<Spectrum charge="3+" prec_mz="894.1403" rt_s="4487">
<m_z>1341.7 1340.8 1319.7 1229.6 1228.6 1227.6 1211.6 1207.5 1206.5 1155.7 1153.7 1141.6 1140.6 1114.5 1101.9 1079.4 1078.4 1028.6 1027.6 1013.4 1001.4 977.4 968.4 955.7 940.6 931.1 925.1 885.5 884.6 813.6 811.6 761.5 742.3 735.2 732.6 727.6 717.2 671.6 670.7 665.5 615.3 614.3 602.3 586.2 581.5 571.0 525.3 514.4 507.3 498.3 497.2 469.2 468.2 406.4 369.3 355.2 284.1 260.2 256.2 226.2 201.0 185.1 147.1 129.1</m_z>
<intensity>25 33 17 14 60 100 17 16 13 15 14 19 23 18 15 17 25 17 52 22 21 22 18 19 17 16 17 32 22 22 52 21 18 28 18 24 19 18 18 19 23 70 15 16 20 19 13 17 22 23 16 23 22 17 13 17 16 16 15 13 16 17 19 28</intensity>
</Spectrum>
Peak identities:
129.1,a(1) or y(1)-H2O
147.1,y(1)
260.2,y(2)
355.2,a(3)
406.4,y(7)^2
469.2,y(4)-H2O
507.3,b(8)^2
514.4,y(9)^2
571.0,y(10)^2
614.3,y(11)^2 or b(10)^2
670.7,b(11)^2 or y(12)^2
727.6,y(13)^2 or b(12)^2
811.6,y(7)
884.6,b(7)
940.6,y(8)
1013.4,b(8)
1027.6,y(9)
1028.6,y(9) isotope
1140.6,y(10)
1141.6,y(10) isotope
1211.6,b(21)^2
1227.6,b(10) or y(11)
1340.8,y(12)
1341.7,y(12) isotope
Peptide: REPENEEEVDILSLSEPVKINIK
Assignment confidence: very strong
Mods: none; Elemental formula: C116H194N30O42; Calculated mass: 2679.3967 Da; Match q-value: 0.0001; From protein: YEATS domain-containing protein 2 (YEATS2, Q9ULM3); Protein's organism: Homo sapiens; Measured neutral mass: 2679.399 Da; Order taken from the database: R1-E7, V9-I11, L12-S13, P17-N21

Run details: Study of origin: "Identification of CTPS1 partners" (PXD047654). Biological source: Homo sapiens. Sample conditions: strain: HEK293T; material: cells; extract: GFP-Trap immunoprecipitate, on-bead tryptic digest. The protein sample was treated with trypsin for digestion. The instrument in this experiment was Orbitrap Fusion; ions were fragmented by HCD. Fragment m/z values are accurate only to about 0.5.